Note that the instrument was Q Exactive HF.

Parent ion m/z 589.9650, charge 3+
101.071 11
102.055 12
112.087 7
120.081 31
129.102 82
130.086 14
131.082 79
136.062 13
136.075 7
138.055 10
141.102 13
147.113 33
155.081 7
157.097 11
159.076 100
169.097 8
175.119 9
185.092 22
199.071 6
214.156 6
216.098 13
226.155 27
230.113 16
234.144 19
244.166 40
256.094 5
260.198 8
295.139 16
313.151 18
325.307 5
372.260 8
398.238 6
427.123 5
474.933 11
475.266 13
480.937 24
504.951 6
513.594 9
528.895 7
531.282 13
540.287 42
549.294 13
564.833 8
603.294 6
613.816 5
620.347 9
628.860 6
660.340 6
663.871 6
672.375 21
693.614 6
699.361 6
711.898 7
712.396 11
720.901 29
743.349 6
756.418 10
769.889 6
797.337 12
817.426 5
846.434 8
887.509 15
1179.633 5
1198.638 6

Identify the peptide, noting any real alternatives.
SAAPSQLQGNS(+79.97)FKKPK (prob. 0.99)

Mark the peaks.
[(101.07, "immonium Q"), (120.08, "immonium F"), (129.10, "y1-H2O"), (130.09, "y1-NH3"), (131.08, "a2"), (141.10, "internal-AP-CO"), (147.11, "y1"), (157.10, "internal-PS-CO"), (159.08, "b2"), (169.10, "internal-AP"), (185.09, "internal-PS"), (216.10, "internal-SQ"), (226.16, "y2-H2O"), (230.11, "b3"), (244.17, "y2"), (295.14, "internal-PSQ-H2O"), (313.15, "internal-PSQ"), (372.26, "y3"), (513.59, "y13³⁺"), (564.83, "y10-H3PO4²⁺"), (613.82, "y10²⁺"), (628.86, "y11-H3PO4²⁺"), (672.38, "y12-H3PO4²⁺"), (720.90, "y13-H3PO4²⁺"), (756.42, "y14-H3PO4²⁺"), (769.89, "y13²⁺"), (887.51, "y8-H3PO4")]